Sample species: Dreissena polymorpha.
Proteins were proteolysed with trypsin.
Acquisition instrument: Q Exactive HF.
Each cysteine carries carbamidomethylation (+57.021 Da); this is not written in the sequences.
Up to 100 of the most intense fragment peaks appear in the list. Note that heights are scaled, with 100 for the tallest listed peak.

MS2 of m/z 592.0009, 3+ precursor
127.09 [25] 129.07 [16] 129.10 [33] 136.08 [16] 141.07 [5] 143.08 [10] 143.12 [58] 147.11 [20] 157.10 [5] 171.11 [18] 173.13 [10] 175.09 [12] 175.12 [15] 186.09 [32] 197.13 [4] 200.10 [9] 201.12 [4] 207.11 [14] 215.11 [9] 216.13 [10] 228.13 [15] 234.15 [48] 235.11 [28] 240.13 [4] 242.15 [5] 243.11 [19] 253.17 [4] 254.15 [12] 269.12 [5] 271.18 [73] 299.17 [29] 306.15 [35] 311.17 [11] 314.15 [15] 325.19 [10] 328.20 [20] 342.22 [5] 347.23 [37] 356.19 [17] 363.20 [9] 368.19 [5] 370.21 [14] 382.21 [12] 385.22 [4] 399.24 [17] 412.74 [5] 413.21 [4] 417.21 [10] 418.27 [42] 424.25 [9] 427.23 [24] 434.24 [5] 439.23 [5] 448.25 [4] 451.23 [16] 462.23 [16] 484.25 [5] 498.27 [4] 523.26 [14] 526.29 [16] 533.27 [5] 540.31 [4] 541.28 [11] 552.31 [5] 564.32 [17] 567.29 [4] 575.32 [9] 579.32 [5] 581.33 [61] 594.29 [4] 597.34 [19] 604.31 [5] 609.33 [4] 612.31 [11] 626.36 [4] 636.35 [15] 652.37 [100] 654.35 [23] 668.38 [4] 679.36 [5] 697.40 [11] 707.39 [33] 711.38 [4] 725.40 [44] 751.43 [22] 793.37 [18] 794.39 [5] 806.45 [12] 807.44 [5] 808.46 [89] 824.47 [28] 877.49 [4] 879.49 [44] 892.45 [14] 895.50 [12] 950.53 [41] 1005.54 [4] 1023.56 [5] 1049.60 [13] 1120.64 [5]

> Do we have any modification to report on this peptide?
No modifications to list.

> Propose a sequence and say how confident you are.
IQISKAHTSGYIQISK (99%)

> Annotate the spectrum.
y1 = 147.11; y2 = 234.15; y3 = 347.23; y6 = 751.43; y7 = 808.46; y8 = 895.50; y8²⁺ = 448.25; y10²⁺ = 567.29; b2 = 242.15; b8 = 879.49; b10 = 1023.56; y1-H2O = 129.10; y2-H2O = 216.13; y8-H2O = 877.49; b4-H2O = 424.25; b10-H2O = 1005.54; Imm-Y = 136.08

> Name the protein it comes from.
Uncharacterized protein (DPMN_089140, A0A9D4KVD6), residues 23 to 38; number of other genes with the same peptide: 1.

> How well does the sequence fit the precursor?
Theoretical m/z 592.0001; mass error +1.3 ppm.

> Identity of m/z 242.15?
m/z 242.15 is labelled b2, which refers to the first 2 residues (IQ), charge 1+.